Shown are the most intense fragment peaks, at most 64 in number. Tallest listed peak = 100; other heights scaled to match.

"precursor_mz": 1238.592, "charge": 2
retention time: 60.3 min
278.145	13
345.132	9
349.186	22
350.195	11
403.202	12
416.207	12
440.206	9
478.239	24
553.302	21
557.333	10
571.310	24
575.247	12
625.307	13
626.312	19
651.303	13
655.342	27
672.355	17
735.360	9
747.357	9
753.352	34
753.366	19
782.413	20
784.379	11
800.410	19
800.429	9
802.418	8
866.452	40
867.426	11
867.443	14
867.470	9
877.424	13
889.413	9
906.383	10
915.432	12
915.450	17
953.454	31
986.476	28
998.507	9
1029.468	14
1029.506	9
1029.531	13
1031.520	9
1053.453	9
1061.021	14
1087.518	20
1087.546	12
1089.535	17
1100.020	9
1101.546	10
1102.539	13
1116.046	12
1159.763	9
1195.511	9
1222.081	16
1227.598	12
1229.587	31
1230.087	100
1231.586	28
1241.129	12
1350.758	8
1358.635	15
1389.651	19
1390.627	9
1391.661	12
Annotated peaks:
y3 +AMK 349.19
y4 +E 478.24
y5 +F 625.31
y6 +Q 753.37
y7 +L 866.45
y8 +Y 1029.51
y10 +MA 1231.59
y12 +GT 1389.65
y17^2+ 953.45
b5 571.31
b6 +T 672.36
b7 +Q 800.41
b8 +D 915.45
b9 +A 986.48
b10 +T 1087.52
y6-H2O 735.36
b4-H2O 440.21
b5-H2O 553.30
b6-NH3 655.34
b7-H2O 782.41
b12-H2O 1227.60
b13-H2O 1358.64
p-H2O^2+ 1229.59
p-NH3^2+ 1230.09
Putative IDs:
- IDQTLTQDATGTMAYLQFEAMK, confident
Calculated mass: 2475.1662 Da | Order not shown by the fragments: I1-L5, G11-T12, M13-A14, A20-K22

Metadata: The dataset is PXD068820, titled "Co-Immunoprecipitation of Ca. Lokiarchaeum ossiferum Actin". Source organism: Candidatus Lokiarchaeum ossiferum. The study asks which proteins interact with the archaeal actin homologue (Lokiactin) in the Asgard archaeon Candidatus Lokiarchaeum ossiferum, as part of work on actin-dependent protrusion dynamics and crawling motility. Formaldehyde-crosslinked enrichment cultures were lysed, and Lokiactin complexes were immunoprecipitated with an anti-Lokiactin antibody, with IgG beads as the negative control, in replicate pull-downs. Experimental condition: material: formaldehyde-crosslinked cell lysate; treatment: IgG beads (control); extract: immunoprecipitation, on-bead digest. enzyme=trypsin. Mass spectrometer: timsTOF HT.